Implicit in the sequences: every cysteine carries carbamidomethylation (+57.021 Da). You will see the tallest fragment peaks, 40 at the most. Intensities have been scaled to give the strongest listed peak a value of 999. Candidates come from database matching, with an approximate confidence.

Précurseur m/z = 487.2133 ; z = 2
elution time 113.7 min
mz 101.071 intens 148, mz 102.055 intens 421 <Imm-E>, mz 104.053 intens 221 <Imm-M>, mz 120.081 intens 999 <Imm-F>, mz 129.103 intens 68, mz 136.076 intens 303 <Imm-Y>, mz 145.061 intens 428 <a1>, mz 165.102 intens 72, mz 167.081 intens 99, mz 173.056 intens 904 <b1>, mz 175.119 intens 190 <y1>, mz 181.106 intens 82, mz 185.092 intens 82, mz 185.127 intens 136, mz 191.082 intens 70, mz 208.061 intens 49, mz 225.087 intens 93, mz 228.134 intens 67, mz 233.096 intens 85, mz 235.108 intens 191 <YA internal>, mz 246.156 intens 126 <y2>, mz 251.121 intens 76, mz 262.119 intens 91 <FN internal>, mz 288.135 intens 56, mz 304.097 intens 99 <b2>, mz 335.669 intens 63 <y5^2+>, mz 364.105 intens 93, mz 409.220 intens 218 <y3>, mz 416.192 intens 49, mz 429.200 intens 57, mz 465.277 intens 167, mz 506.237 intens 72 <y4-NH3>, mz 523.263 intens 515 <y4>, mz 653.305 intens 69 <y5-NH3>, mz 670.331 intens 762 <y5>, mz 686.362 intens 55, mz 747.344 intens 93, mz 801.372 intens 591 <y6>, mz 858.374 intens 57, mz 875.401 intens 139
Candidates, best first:
  (+43.01)-EMFNYAR, 99%
Mods: carbamylation on the N-terminus
Formula: C42H60N12O13S
Precursor mass error: -0.3 ppm
Matched intensity: 77%
Backbone bonds with an ion: 6 of 6
Source protein: 26S proteasome regulatory subunit 10B (PSMC6, P62333)
Residues: 217-223
Measured neutral mass: 972.412 Da
Order taken from the database: none

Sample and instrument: Material from Homo sapiens was analysed. Experimental condition: material: cells; strain: 143B.TK- and its rho0 derivative (mixed); method: SILAC labelling, Q Exactive; silac mix: rho0 cells versus parental 143B.TK- cells. The sample was digested using trypsin. How were the ions fragmented? By HCD.